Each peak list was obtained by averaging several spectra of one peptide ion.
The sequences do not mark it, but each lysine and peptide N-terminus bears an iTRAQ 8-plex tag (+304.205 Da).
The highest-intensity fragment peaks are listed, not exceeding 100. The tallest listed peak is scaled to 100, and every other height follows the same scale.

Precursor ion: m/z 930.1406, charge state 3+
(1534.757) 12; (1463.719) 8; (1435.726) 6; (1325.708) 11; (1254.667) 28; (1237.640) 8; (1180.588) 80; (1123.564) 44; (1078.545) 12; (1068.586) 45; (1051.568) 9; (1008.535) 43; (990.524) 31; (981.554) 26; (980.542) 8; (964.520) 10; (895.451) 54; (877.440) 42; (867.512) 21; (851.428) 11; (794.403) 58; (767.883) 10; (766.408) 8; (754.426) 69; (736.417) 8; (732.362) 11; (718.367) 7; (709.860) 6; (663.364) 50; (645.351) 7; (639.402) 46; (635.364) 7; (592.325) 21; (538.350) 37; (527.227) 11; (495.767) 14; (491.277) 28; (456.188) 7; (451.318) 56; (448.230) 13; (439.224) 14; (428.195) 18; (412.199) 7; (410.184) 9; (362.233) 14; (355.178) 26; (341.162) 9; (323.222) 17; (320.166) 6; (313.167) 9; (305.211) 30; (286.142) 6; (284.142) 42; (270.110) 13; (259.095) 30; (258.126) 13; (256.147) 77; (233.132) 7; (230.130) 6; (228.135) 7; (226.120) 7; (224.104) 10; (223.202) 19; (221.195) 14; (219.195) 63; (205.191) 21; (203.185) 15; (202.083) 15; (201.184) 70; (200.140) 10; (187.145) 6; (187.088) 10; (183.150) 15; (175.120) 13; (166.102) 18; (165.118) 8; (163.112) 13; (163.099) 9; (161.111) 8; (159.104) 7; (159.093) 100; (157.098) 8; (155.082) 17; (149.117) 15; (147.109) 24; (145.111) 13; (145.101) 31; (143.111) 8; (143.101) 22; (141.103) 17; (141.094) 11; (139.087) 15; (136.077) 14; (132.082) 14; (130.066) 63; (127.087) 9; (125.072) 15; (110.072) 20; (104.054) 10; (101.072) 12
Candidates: {"GETAMTIN(deam)GPWAWSNIDTSK": "very strong, 99%"}
Mods: deamidation on N8 | Formula: C109[13C]14H190N30[15N]2O39S | Explained intensity: 61% | Bond coverage: 18 of 19
Marked peaks:
159.093	imm. W
1180.588	b9
256.147	int PW-CO
754.426	y4
794.403	b5
451.318	y1
895.451	b6
663.364	b4
639.402	y3
1068.586	y7
1123.564	b8
1008.535	b7
877.440	b6-H2O
284.142	int PW
538.350	y2
990.524	b7-H2O
305.211	cleaved tag
1254.667	y8
491.277	b2
355.178	int PWA
981.554	y6
592.325	b3
867.512	y5
155.082	int GP
202.083	int SN
362.233	b1
270.110	int N(deam)GP
258.126	int WA
1534.757	b12
1325.708	y9
964.520	y6-NH3
200.140	int NI-CO
104.054	imm. M
127.087	int GP-CO
1051.568	y7-NH3
341.162	int GPW
980.542	a7
1237.640	y8-NH3
766.408	a5
736.417	y4-H2O
1463.719	b11
456.188	int N(deam)GPW
228.135	int NI
635.364	a4
412.199	int GPWA
645.351	b4-H2O
286.142	int IN(deam)G
230.130	int WA-CO
1435.726	a11

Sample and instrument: Sample organism: Escherichia coli. Fragment ions were generated by HCD.